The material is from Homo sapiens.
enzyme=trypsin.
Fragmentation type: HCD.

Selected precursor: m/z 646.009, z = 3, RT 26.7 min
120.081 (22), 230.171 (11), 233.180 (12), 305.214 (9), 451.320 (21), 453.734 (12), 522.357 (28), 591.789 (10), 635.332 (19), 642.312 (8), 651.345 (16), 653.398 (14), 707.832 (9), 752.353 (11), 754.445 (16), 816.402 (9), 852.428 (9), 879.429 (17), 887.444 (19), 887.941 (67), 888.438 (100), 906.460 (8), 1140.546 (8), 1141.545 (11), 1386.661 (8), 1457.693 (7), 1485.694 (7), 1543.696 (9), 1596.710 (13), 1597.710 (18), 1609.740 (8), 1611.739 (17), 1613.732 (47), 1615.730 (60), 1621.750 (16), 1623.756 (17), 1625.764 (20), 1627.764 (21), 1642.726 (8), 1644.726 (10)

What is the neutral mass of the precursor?
1935.005 Da, obtained as 3 × (m/z − 1.00728).

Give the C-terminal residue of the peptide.
Residue: lysine (K).

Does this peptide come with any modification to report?
Reportable modification: yes; a TMTpro tag on the N-terminus and a TMTpro tag on K11.

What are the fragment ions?
F immonium = 120.08, intact tag = 305.21, y1 = 451.32, b5++ = 453.73, y2 = 522.36, b7++ = 591.79, b3 = 635.33, b8++ = 642.31, y8++ = 651.35, y3 = 653.40, b9++ = 707.83, y4 = 754.45, b5 = 906.46, a10 = 1457.69, b10 = 1485.69

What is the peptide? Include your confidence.
(tmtpro)-SQDRDFETMAK(tmtpro)
Chance of being right: 99%

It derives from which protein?
12S rRNA N(4)-cytidine methyltransferase METTL15 (METTL15, A6NJ78), residues 60 to 70 (not unique: other genes encoding it, 1).

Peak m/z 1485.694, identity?
The peak at m/z 1485.694 comes from b10, that is, the first 10 residues (SQDRDFETMA), charge 1+.